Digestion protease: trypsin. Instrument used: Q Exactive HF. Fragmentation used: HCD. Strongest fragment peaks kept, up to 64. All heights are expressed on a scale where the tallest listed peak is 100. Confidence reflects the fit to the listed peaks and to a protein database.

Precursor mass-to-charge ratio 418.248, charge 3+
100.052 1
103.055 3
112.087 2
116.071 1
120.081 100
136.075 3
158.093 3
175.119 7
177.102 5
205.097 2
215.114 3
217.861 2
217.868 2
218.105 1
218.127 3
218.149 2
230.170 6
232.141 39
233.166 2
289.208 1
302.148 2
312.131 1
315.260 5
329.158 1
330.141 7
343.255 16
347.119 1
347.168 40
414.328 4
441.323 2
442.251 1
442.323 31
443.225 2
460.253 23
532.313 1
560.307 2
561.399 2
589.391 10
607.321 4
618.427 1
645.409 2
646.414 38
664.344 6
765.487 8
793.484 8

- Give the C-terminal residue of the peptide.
  Arginine [R].

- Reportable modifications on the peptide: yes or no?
  Reportable modification: yes; a TMT 6/10/11-plex tag on the N-terminus and deamidation on N7.

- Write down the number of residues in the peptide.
  Number of residues: 9.

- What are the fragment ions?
  112.087 [Imm-R-NH3] | 120.081 [Imm-F] | 158.093 [y1-NH3] | 175.119 [y1] | 177.102 [internal-FG-CO] | 205.097 [internal-FG] | 215.114 [y2-NH3] | 230.170 [cleaved tag] | 232.141 [y2] | 315.260 [a1] | 329.158 [y3-H2O] | 330.141 [y3-NH3] | 343.255 [b1] | 347.168 [y3] | 414.328 [a2] | 442.323 [b2] | 443.225 [y4-NH3] | 460.253 [y4] | 561.399 [a3] | 589.391 [b3] | 607.321 [y5] | 646.414 [b4] | 664.344 [y6] | 765.487 [a5] | 793.484 [b5]

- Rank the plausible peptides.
  [+229.1629]-LVFGFLN[+0.9840]GR
Conf.: 99%